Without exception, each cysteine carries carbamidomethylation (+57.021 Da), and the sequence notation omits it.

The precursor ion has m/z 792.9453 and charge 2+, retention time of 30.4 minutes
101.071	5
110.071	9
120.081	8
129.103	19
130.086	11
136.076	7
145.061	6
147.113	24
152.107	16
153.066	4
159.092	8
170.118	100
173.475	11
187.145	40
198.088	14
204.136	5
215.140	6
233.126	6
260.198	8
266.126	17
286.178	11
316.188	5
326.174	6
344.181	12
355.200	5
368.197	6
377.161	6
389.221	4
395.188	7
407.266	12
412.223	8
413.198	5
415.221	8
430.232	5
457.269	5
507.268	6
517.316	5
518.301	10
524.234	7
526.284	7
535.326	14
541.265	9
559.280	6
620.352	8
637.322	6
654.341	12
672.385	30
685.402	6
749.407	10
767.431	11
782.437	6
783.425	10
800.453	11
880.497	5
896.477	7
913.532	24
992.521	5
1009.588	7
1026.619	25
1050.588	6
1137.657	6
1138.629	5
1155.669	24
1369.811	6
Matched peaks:
m/z 147.113: y1 +K
m/z 260.198: y2 +L
m/z 407.266: y3 +F
m/z 535.326: y4 +Q
m/z 672.385: y5 +H
m/z 800.453: y6 +Q
m/z 913.532: y7 +L
m/z 457.269: y7++
m/z 1026.619: y8 +L
m/z 1155.669: y9 +E
m/z 1369.811: y10 +K[hydroxyisobutyryl]
m/z 685.402: y10++
m/z 145.061: b2 +GS
m/z 430.232: b4 +AK[hydroxyisobutyryl]
m/z 559.280: b5 +E
m/z 129.103: y1-H2O
m/z 130.086: y1-NH3
m/z 517.316: y4-H2O
m/z 518.301: y4-NH3
m/z 783.425: y6-NH3
m/z 1009.588: y8-NH3
m/z 1137.657: y9-H2O
m/z 1138.629: y9-NH3
m/z 198.088: b3-H2O
m/z 412.223: b4-H2O
m/z 413.198: b4-NH3
m/z 541.265: b5-H2O
m/z 654.341: b6-H2O
m/z 767.431: b7-H2O
m/z 896.477: b8-NH3
m/z 266.126: int(QH)
m/z 286.178: int(AK[hydroxyisobutyryl])
m/z 316.188: int(K[hydroxyisobutyryl]E-CO)
m/z 326.174: int(K[hydroxyisobutyryl]E-H2O)
m/z 344.181: int(K[hydroxyisobutyryl]E)
m/z 389.221: int(QFL)
m/z 415.221: int(AK[hydroxyisobutyryl]E)
m/z 507.268: int(LQHQ)
m/z 526.284: int(HQFL)
m/z 101.071: imm Q
m/z 110.071: imm H
m/z 120.081: imm F
Call: GSAK[hydroxyisobutyryl]ELLQHQFLK
Match confidence: 90%
Elemental formula: C72H117N19O21; Monoisotopic mass: 1583.8671 Da; Precursor error: +5.6 ppm; Backbone bonds with an ion: 11 of 12; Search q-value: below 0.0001; Protein's organism: Mus musculus; Order taken from the database: G1-S2

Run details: The origin of the sample is Mus musculus. Digestion: trypsin. Recorded with HCD fragmentation (instrument: Q Exactive Plus).